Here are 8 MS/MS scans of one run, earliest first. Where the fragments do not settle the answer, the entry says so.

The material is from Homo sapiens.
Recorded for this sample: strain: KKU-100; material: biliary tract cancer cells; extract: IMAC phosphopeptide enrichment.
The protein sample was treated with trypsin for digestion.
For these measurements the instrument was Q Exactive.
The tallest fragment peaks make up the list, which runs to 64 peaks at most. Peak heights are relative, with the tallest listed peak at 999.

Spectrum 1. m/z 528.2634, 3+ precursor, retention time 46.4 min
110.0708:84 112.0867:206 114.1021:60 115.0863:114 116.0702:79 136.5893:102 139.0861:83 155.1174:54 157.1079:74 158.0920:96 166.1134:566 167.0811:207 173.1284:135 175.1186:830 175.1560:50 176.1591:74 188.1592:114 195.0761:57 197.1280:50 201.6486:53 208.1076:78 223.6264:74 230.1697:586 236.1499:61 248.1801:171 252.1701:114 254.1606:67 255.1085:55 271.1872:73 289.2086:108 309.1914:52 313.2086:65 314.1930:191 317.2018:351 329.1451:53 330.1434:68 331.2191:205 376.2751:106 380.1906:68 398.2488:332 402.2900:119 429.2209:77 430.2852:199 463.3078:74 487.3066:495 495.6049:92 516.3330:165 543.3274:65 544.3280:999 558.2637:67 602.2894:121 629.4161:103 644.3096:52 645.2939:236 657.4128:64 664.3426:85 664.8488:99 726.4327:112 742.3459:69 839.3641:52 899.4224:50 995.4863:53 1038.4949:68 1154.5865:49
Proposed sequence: [TMT6plex]-SLGGIS[Phospho]PSEDRR
Confidence in the match: very high, 99%
Not ruled out: none
Annotation:
| m/z | ion |
|---|---|
| 175.1186 | y1 |
| 331.2191 | y2 |
| 166.1134 | y2(2+) |
| 223.6264 | y3(2+) |
| 380.1906 | y6(2+) |
| 317.2018 | b1 |
| 430.2852 | b2 |
| 487.3066 | b3 |
| 544.3280 | b4 |
| 657.4128 | b5 |
| 157.1079 | y1-H2O |
| 158.0920 | y1-NH3 |
| 313.2086 | y2-H2O |
| 314.1930 | y2-NH3 |
| 429.2209 | y3-NH3 |
| 558.2637 | y4-NH3 |
| 644.3096 | y5-H2O |
| 645.2939 | y5-NH3 |
| 742.3459 | y6-NH3 |
| 726.4327 | b6-H3PO4 |
| 1154.5865 | b10-H3PO4 |
| 289.2086 | a1 |
| 402.2900 | a2 |
| 516.3330 | a4 |
| 629.4161 | a5 |
| 495.6049 | precursor-H3PO4(3+) |
| 112.0867 | R-NH3 immonium |
| 230.1697 | tag ion |

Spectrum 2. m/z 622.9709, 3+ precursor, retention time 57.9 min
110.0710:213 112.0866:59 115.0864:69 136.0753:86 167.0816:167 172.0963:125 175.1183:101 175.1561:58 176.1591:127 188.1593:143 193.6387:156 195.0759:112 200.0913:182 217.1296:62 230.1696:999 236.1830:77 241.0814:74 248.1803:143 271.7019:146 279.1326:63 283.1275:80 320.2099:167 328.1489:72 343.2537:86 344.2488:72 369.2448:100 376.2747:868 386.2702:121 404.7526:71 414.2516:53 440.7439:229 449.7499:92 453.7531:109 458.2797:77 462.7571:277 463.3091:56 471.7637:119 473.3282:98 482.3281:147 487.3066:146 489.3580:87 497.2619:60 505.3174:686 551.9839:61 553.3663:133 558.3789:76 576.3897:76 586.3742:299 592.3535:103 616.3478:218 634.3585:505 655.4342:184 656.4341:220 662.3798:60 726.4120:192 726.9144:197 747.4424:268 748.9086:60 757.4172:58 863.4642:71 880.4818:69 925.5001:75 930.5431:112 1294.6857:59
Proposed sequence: [TMT6plex]-RLAS[Phospho]TS[Phospho]DIEEK[TMT6plex]
Confidence in the match: low, 60%
Not ruled out: [TMT6plex]-RLAS[Phospho]T[Phospho]SDIEEK[TMT6plex] (very low, 35%)
Too few site-determining ions to place the modification firmly.
Annotation (best match):
| m/z | ion |
|---|---|
| 376.2747 | y1 |
| 505.3174 | y2 |
| 634.3585 | y3 |
| 747.4424 | y4 |
| 386.2702 | b1 |
| 193.6387 | b1(2+) |
| 487.3066 | y2-H2O |
| 616.3478 | y3-H2O |
| 482.3281 | b2-NH3 |
| 553.3663 | b3-NH3 |
| 320.2099 | b4-H3PO4(2+) |
| 112.0866 | R-NH3 immonium |
| 230.1696 | tag ion |

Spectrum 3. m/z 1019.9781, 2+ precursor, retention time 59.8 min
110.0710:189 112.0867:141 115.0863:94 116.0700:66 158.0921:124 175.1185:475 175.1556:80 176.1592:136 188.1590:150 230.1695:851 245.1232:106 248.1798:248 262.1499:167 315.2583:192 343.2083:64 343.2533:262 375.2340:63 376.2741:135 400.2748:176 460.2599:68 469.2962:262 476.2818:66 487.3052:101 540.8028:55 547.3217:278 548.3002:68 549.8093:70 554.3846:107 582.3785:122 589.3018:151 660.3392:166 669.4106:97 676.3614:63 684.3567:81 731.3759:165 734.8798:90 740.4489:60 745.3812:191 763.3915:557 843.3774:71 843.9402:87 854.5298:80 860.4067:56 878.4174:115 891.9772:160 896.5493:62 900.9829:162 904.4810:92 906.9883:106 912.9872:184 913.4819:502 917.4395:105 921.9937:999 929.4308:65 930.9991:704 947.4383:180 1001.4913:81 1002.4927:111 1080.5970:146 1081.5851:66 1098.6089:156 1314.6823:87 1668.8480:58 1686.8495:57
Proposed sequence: [TMT6plex]-LGSLS[Phospho]ARSDS[Phospho]EATISR
Confidence in the match: low, 55%
Not ruled out: [TMT6plex]-LGS[Phospho]LSARSDS[Phospho]EATISR (very low, 25%); [TMT6plex]-LGSLS[Phospho]ARS[Phospho]DSEATISR (very low, 10%)
Too few site-determining ions to place the modification firmly.
Annotation (best match):
| m/z | ion |
|---|---|
| 175.1185 | y1 |
| 262.1499 | y2 |
| 375.2340 | y3 |
| 476.2818 | y4 |
| 547.3217 | y5 |
| 676.3614 | y6 |
| 343.2533 | b1 |
| 400.2748 | b2 |
| 487.3052 | b3 |
| 158.0921 | y1-NH3 |
| 245.1232 | y2-NH3 |
| 745.3812 | y7-H3PO4 |
| 860.4067 | y8-H3PO4 |
| 947.4383 | y9-H3PO4 |
| 469.2962 | b3-H2O |
| 582.3785 | b4-H2O |
| 669.4106 | b5-H3PO4 |
| 740.4489 | b6-H3PO4 |
| 896.5493 | b7-H3PO4 |
| 1098.6089 | b9-H3PO4 |
| 549.8093 | b9-H3PO4(2+) |
| 315.2583 | a1 |
| 112.0867 | R-NH3 immonium |
| 230.1695 | tag ion |

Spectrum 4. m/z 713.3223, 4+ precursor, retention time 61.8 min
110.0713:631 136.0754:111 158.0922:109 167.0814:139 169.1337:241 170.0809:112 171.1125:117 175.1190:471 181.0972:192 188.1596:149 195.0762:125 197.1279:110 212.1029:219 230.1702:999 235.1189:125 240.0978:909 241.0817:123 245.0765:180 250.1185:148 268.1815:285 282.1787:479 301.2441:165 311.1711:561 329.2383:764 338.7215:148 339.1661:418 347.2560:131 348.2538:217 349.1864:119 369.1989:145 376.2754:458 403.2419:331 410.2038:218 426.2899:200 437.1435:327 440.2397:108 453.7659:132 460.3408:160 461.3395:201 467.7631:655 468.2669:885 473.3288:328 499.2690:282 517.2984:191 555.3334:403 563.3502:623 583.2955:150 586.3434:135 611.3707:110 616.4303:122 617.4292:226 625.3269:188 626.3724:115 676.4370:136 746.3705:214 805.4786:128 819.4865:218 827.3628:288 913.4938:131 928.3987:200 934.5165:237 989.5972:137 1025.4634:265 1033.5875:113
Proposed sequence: [TMT6plex]-VPHLEEVM[Oxidation]S[Phospho]PVTT[Phospho]PTDEDVGHR
Confidence in the match: moderate, 70%
Not ruled out: [TMT6plex]-VPHLEEVM[Oxidation]S[Phospho]PVT[Phospho]TPTDEDVGHR (very low, 20%)
Too few site-determining ions to place the modification firmly.
Annotation (best match):
| m/z | ion |
|---|---|
| 175.1190 | y1 |
| 369.1989 | y3 |
| 468.2669 | y4 |
| 583.2955 | y5 |
| 827.3628 | y7 |
| 1025.4634 | y9 |
| 329.2383 | b1 |
| 426.2899 | b2 |
| 563.3502 | b3 |
| 282.1787 | b3(2+) |
| 676.4370 | b4 |
| 338.7215 | b4(2+) |
| 805.4786 | b5 |
| 403.2419 | b5(2+) |
| 934.5165 | b6 |
| 467.7631 | b6(2+) |
| 1033.5875 | b7 |
| 517.2984 | b7(2+) |
| 158.0922 | y1-NH3 |
| 625.3269 | b9-H3PO4(2+) |
| 301.2441 | a1 |
| 169.1337 | internal PV-CO |
| 197.1279 | internal PV |
| 235.1189 | internal PH |
| 245.0765 | internal DE |
| 110.0713 | H immonium |
| 230.1702 | tag ion |

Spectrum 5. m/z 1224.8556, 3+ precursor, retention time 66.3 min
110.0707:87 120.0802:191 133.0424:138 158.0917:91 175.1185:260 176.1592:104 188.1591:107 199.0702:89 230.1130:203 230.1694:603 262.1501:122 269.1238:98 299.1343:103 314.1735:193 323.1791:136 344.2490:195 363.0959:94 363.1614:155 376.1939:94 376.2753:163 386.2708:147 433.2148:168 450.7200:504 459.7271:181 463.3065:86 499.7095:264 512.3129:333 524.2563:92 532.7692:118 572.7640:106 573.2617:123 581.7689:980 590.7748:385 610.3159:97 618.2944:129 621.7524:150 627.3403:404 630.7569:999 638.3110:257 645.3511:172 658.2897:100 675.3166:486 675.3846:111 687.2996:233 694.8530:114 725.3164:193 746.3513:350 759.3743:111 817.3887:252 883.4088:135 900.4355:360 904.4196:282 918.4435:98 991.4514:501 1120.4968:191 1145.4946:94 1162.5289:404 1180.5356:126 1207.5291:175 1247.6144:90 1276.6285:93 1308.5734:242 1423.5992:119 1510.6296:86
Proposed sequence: [TMT6plex]-RGS[Phospho]DASDFDLLETQSAC[Carbamidomethyl]SDTSESSAAGGQGNSR
Confidence in the match: high, 95%
Not ruled out: none
Annotation:
| m/z | ion |
|---|---|
| 175.1185 | y1 |
| 262.1501 | y2 |
| 376.1939 | y3 |
| 433.2148 | y4 |
| 618.2944 | y6 |
| 675.3166 | y7 |
| 746.3513 | y8 |
| 817.3887 | y9 |
| 904.4196 | y10 |
| 991.4514 | y11 |
| 1120.4968 | y12 |
| 1207.5291 | y13 |
| 1308.5734 | y14 |
| 1423.5992 | y15 |
| 1510.6296 | y16 |
| 386.2708 | b1 |
| 725.3164 | b4 |
| 363.1614 | b4(2+) |
| 499.7095 | b7(2+) |
| 630.7569 | b9(2+) |
| 687.2996 | b10(2+) |
| 158.0917 | y1-NH3 |
| 658.2897 | y7-NH3 |
| 512.3129 | b3-H3PO4 |
| 627.3403 | b4-H3PO4 |
| 314.1735 | b4-H3PO4(2+) |
| 900.4355 | b7-H3PO4 |
| 450.7200 | b7-H3PO4(2+) |
| 524.2563 | b8-H3PO4(2+) |
| 1162.5289 | b9-H3PO4 |
| 581.7689 | b9-H3PO4(2+) |
| 621.7524 | b9-H2O(2+) |
| 638.3110 | b10-H3PO4(2+) |
| 694.8530 | b11-H3PO4(2+) |
| 759.3743 | b12-H3PO4(2+) |
| 230.1130 | internal TQ |
| 363.0959 | internal C[Carbamidomethyl]SD |
| 120.0802 | F immonium |
| 133.0424 | C(cam) immonium |
| 230.1694 | tag ion |

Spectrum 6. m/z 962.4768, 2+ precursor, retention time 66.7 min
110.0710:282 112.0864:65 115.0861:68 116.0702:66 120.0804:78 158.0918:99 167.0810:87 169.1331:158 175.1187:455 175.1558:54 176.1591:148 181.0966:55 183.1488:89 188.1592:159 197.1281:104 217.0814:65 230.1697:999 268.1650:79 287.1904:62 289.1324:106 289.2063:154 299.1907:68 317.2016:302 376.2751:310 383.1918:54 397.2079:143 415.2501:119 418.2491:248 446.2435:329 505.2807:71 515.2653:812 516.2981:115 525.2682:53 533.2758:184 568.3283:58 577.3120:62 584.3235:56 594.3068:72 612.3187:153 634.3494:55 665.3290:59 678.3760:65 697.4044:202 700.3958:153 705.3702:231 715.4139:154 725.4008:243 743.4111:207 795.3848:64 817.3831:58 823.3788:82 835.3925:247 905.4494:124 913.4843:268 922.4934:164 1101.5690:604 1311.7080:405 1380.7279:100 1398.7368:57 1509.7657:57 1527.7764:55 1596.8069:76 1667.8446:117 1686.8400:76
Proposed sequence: [TMT6plex]-SES[Phospho]PIPVAEQGTLMR
Confidence in the match: very high, 99%
Not ruled out: none
Annotation:
| m/z | ion |
|---|---|
| 175.1187 | y1 |
| 577.3120 | y5 |
| 705.3702 | y6 |
| 905.4494 | y8 |
| 1101.5690 | y10 |
| 1311.7080 | y12 |
| 317.2016 | b1 |
| 446.2435 | b2 |
| 823.3788 | b5 |
| 158.0918 | y1-NH3 |
| 289.1324 | y2-NH3 |
| 817.3831 | y7-NH3 |
| 1380.7279 | y13-H3PO4 |
| 1509.7657 | y14-H3PO4 |
| 515.2653 | b3-H3PO4 |
| 612.3187 | b4-H3PO4 |
| 725.4008 | b5-H3PO4 |
| 289.2063 | a1 |
| 418.2491 | a2 |
| 795.3848 | a5 |
| 913.4843 | precursor-H3PO4(2+) |
| 169.1331 | internal PV-CO |
| 197.1281 | internal PV |
| 268.1650 | internal PVA |
| 397.2079 | internal PVAE |
| 525.2682 | internal PVAEQ |
| 112.0864 | R-NH3 immonium |
| 230.1697 | tag ion |

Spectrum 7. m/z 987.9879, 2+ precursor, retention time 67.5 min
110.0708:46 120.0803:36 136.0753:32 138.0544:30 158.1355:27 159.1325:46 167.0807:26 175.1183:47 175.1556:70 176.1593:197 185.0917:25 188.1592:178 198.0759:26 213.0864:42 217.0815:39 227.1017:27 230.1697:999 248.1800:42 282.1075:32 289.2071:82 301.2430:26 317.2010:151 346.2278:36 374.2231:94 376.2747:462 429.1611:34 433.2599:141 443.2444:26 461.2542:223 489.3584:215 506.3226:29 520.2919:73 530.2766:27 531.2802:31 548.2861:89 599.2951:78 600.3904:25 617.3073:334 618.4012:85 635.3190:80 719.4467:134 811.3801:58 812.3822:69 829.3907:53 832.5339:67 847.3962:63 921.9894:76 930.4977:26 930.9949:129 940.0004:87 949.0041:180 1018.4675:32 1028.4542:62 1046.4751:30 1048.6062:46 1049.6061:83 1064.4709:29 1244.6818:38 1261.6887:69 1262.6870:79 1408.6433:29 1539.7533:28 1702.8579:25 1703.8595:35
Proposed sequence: [TMT6plex]-SGSSS[Phospho]PDSEITELK[TMT6plex]
Confidence in the match: low, 55%
Not ruled out: [TMT6plex]-SGSSSPDS[Phospho]EITELK[TMT6plex] (low, 40%)
Too few site-determining ions to place the modification firmly.
Annotation (best match):
| m/z | ion |
|---|---|
| 376.2747 | y1 |
| 489.3584 | y2 |
| 618.4012 | y3 |
| 719.4467 | y4 |
| 832.5339 | y5 |
| 1048.6062 | y7 |
| 317.2010 | b1 |
| 374.2231 | b2 |
| 461.2542 | b3 |
| 548.2861 | b4 |
| 600.3904 | y3-H2O |
| 443.2444 | b3-H2O |
| 530.2766 | b4-H2O |
| 617.3073 | b5-H3PO4 |
| 829.3907 | b7-H3PO4 |
| 289.2071 | a1 |
| 346.2278 | a2 |
| 433.2599 | a3 |
| 520.2919 | a4 |
| 429.1611 | internal PDSE |
| 230.1697 | tag ion |

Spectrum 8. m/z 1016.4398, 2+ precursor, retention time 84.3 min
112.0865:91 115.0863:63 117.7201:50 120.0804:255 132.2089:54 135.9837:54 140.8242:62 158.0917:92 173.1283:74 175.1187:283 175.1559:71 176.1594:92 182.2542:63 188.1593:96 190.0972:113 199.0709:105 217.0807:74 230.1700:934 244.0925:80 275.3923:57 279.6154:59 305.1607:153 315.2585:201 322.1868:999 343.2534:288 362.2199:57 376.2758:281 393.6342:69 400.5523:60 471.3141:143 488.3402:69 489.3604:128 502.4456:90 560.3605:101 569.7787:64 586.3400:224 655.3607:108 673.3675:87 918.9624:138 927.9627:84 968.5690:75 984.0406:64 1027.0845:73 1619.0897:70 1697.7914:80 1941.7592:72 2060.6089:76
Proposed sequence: [TMT6plex]-LQDSFAS[Phospho]ET[Phospho]NLDFR
Confidence in the match: low, 55%
Not ruled out: [TMT6plex]-LQDS[Phospho]FAS[Phospho]ETNLDFR (very low, 20%); [TMT6plex]-LQDS[Phospho]FASET[Phospho]NLDFR (very low, 15%)
Too few site-determining ions to place the modification firmly.
Annotation (best match):
| m/z | ion |
|---|---|
| 175.1187 | y1 |
| 322.1868 | y2 |
| 343.2534 | b1 |
| 471.3141 | b2 |
| 586.3400 | b3 |
| 673.3675 | b4 |
| 158.0917 | y1-NH3 |
| 305.1607 | y2-NH3 |
| 655.3607 | b4-H2O |
| 315.2585 | a1 |
| 244.0925 | internal QD |
| 112.0865 | R-NH3 immonium |
| 120.0804 | F immonium |
| 230.1700 | tag ion |